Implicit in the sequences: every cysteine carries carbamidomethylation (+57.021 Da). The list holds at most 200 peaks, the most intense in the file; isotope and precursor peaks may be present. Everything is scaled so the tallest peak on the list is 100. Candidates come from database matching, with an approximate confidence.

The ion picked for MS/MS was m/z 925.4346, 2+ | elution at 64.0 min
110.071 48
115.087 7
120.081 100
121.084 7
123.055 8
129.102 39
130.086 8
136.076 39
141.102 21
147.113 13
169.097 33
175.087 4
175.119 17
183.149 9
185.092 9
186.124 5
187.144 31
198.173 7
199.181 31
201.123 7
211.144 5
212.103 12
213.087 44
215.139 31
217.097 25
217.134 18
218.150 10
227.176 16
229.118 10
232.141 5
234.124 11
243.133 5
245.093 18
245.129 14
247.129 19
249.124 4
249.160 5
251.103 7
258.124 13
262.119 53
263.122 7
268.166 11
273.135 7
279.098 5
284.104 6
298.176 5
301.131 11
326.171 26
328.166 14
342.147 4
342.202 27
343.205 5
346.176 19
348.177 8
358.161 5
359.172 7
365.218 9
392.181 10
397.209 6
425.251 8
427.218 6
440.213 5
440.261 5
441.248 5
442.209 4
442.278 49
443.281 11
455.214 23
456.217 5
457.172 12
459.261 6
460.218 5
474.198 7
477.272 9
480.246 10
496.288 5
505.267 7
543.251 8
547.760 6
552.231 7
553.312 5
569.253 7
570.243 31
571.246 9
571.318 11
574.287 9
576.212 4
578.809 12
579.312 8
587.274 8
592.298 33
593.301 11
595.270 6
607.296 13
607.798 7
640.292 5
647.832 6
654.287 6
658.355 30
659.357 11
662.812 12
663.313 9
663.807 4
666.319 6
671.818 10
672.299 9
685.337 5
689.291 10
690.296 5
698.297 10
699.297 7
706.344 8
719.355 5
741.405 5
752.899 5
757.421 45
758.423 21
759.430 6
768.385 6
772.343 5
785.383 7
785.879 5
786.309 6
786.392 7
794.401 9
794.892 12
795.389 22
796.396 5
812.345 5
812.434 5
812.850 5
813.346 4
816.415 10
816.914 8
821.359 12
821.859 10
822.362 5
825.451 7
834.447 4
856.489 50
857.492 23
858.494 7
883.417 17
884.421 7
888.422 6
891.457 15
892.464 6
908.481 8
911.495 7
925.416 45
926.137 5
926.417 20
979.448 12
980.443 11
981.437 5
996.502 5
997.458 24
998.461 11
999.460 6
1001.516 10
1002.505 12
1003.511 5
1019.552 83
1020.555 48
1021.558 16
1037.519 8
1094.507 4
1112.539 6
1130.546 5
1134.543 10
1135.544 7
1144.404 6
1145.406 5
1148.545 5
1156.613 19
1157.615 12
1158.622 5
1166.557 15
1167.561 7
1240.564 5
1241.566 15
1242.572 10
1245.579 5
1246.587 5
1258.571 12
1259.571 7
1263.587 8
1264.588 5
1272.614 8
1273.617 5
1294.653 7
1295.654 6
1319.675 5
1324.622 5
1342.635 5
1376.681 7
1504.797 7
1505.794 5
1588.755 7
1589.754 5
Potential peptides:
#1 FNPDLEDQGKNPFTLD, 0.99
Mods: none
Chemical formula: C82H120N20O29
Calculated mass: 1848.8530 Da
Error: +0.9 ppm
Peptide ends: one end was not made by the enzyme
Fragment assignments: 120.081: immonium F | 121.084: immonium F+i | 229.118: y2-18 | 234.124: a2 | 245.093: b2-17 | 247.129: y2 | 262.119: b2 | 263.122: b2+i | 326.171: internal PDL | 328.166: internal PFT-18 | 342.147: b3-17 | 346.176: internal PFT | 348.177: y3 | 358.161: internal DLE | 359.172: b3 | 440.213: internal NPDL | 455.214: internal PDLE | 456.217: internal PDLE+i | 457.172: b4-17 | 459.261: internal PFTL | 460.218: internal NPFT | 474.198: b4 | 570.243: internal PDLED | 571.246: internal PDLED+i | 574.287: y5-18 | 592.298: y5 | 593.301: y5+i | 698.297: internal PDLEDQ | 699.297: internal PDLEDQ+i | 706.344: y6 | 891.457: y8 | 892.464: y8+i | 1134.543: y10 | 1135.544: y10+i | 1240.564: b11-18 | 1245.579: y11-18 | 1246.587: y11-18+i | 1258.571: b11 | 1259.571: b11+i | 1263.587: y11 | 1264.588: y11+i | 1376.681: y12 | 1588.755: y14 | 1589.754: y14+i

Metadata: Digestion enzyme: trypsin. Note that the data were acquired on Orbitrap Exploris 480 with HCD fragmentation.